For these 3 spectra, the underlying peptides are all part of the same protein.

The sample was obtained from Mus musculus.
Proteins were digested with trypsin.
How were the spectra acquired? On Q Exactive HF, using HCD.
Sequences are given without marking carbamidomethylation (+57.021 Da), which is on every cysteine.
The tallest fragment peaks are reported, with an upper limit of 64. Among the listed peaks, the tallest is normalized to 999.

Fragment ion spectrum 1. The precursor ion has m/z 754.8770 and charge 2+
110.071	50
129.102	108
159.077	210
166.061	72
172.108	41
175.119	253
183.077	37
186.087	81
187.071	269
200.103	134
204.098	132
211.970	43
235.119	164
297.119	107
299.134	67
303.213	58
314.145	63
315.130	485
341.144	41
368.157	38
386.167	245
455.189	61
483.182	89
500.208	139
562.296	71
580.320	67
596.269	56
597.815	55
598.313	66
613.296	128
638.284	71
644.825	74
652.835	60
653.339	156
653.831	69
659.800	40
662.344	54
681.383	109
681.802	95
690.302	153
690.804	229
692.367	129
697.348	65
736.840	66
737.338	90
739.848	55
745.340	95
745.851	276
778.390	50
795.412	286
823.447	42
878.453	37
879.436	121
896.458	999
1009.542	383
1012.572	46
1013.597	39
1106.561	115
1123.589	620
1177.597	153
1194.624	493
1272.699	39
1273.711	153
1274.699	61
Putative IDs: {"DAQANITNTNYKR": "99%"}
Peaks accounted for: 159.08: a2, 172.11: AQ-CO internal, 175.12: y1, 186.09: AN internal, 187.07: b2, 200.10: AQ internal, 297.12: b3-H2O, 303.21: y2, 314.15: QAN internal, 315.13: b3, 368.16: b4-H2O, 386.17: b4, 483.18: b5-NH3, 500.21: b5, 562.30: y9^2, 580.32: y4, 596.27: b6-NH3, 597.82: y10^2, 598.31: y10^2 iso1, 613.30: b6, 652.84: y11-H2O^2, 778.39: y6-NH3, 795.41: y6, 878.45: y7-H2O, 879.44: y7-NH3, 896.46: y7, 1009.54: y8, 1106.56: y9-NH3, 1123.59: y9, 1177.60: y10-NH3, 1194.62: y10

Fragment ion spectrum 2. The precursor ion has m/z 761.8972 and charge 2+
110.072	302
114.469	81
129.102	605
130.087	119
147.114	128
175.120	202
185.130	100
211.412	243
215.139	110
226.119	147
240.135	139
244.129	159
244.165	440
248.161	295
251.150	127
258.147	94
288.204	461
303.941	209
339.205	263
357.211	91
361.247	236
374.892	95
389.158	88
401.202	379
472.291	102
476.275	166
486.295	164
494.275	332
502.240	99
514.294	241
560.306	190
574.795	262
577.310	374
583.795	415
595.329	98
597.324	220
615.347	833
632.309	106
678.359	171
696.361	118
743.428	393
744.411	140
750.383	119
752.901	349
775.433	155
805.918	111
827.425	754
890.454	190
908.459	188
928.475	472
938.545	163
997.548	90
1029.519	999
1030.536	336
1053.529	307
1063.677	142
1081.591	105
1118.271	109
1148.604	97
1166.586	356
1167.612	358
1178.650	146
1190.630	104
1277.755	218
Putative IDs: {"DKIHTTPDTPEIR": "99%"}
Peaks accounted for: 110.07: imm(H), 175.12: y1, 226.12: b2-H2O, 244.13: b2, 251.15: IH internal, 288.20: y2, 339.21: b3-H2O, 357.21: b3, 494.28: b4, 514.29: y4, 574.80: y10-H2O^2, 577.31: b5-H2O, 583.80: y10^2, 595.33: b5, 597.32: y5-H2O, 615.35: y5, 678.36: b6-H2O, 696.36: b6, 752.90: prec-H2O^2, 827.43: y7, 890.45: b8-H2O, 908.46: b8, 928.48: y8, 1029.52: y9, 1166.59: y10

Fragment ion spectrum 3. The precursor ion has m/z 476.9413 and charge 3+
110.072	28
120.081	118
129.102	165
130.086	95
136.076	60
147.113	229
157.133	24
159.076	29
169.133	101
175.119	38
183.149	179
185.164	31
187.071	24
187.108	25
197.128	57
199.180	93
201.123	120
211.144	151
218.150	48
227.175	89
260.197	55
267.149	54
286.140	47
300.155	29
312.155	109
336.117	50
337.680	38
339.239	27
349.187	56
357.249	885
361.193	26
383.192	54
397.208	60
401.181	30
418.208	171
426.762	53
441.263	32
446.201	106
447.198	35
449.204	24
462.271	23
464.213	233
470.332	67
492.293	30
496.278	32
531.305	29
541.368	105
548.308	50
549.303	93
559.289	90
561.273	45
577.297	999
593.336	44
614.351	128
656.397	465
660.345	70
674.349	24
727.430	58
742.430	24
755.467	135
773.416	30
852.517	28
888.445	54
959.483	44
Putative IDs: {"KGYDLPVDAIPIK": "99%"}
Peaks accounted for: 129.10: y1-H2O, 130.09: y1-NH3, 136.08: imm(Y), 147.11: y1, 159.08: DA-CO internal, 169.13: PV-CO internal, 183.15: LP-CO internal, 187.07: DA internal, 197.13: PV internal, 211.14: LP internal, 260.20: y2, 286.14: VDA internal, 300.16: DAI internal, 312.16: PVD internal, 336.12: GYD internal, 337.68: b6^2, 339.24: y3-H2O, 349.19: b3, 357.25: y3, 383.19: PVDA internal, 397.21: DAIP internal, 426.76: y8^2, 446.20: b4-H2O, 449.20: GYDL internal, 464.21: b4, 470.33: y4, 496.28: PVDAI internal, 541.37: y5, 549.30: a5, 559.29: b5-H2O, 577.30: b5, 656.40: y6, 674.35: b6, 755.47: y7, 773.42: b7, 852.52: y8, 888.45: b8, 959.48: b9

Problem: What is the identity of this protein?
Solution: Nebulin (Neb, A0A571BF58).